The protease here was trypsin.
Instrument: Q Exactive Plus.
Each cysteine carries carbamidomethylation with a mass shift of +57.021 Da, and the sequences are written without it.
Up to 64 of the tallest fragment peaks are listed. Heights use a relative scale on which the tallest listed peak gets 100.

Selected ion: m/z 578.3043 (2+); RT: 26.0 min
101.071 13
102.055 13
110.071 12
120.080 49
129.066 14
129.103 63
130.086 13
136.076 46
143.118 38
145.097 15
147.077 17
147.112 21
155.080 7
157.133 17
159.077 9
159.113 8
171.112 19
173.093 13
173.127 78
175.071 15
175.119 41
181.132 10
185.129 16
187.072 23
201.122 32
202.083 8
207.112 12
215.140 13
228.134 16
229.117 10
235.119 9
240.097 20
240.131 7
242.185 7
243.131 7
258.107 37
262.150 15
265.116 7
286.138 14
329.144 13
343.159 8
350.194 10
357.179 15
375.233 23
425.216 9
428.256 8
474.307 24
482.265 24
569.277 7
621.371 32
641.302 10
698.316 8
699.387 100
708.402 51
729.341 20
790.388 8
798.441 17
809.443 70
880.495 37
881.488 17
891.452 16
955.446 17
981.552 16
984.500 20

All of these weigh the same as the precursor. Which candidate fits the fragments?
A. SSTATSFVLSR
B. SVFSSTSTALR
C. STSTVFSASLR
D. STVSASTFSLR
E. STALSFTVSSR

A

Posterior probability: 99%
Peaks accounted for: 120.080 = imm F; 147.077 = a2; 175.071 = b2; 175.119 = y1; 258.107 = b3-H2O; 262.150 = y2; 329.144 = b4-H2O; 375.233 = y3; 474.307 = y4; 482.265 = y9-H2O++; 621.371 = y5; 708.402 = y6; 809.443 = y7; 880.495 = y8; 981.552 = y9